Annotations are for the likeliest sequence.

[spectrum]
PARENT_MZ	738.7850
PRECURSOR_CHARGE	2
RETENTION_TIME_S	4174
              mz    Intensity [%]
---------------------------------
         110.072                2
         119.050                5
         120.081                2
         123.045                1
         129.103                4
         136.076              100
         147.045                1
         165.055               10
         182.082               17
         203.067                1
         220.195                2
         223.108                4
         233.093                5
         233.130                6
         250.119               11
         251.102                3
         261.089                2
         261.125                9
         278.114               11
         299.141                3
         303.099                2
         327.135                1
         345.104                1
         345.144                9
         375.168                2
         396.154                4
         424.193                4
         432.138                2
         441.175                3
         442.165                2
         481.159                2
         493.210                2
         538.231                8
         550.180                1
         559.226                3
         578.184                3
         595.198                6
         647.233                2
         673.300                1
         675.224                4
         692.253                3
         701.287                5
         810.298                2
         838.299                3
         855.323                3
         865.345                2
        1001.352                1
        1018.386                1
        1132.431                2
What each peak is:
y1 +Y 182.082
y2 +Y 345.144
b2 +YS 251.102
b4 +DD 481.159
b5 +N 595.198
b6 +P 692.253
b7 +Y 855.323
b8 +Y 1018.386
b9 +N 1132.431
y2-H2O 327.135
y3-H2O 441.175
y3-NH3 442.165
y6-NH3 865.345
b2-H2O 233.093
b5-NH3 578.184
b6-NH3 675.224
b7-NH3 838.299
b8-NH3 1001.352
a2 223.108
int(SD) 203.067
int(PY-CO) 233.130
int(YN-CO) 250.119
int(PY) 261.125
int(YN) 278.114
int(DDN) 345.104
int(NPY) 375.168
int(SDDN) 432.138
int(NPYY) 538.231
Imm-Y 136.076
Putative peptide: YSDDNPYYNYY
Probability: 0.99
PTMs: none
Calculated monoisotopic mass: 1475.5517 Da
Precursor mass error: +2.5 ppm
Matched intensity: 79%
Backbone bonds with an ion: 8 of 10
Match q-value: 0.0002
Protein: Protein-lysine 6-oxidase (LOX, P28300)
Protein positions: 177-187
Precursor neutral mass: 1475.555 Da
Stretches of unproven order: Y1-S2

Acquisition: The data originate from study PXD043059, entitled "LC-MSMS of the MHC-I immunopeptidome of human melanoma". Source species: Homo sapiens. The sample: extract: MHC class I immunoprecipitated peptides. The peptides under study were measured in the absence of a protease digestion step. Spectra were acquired on orbitrap.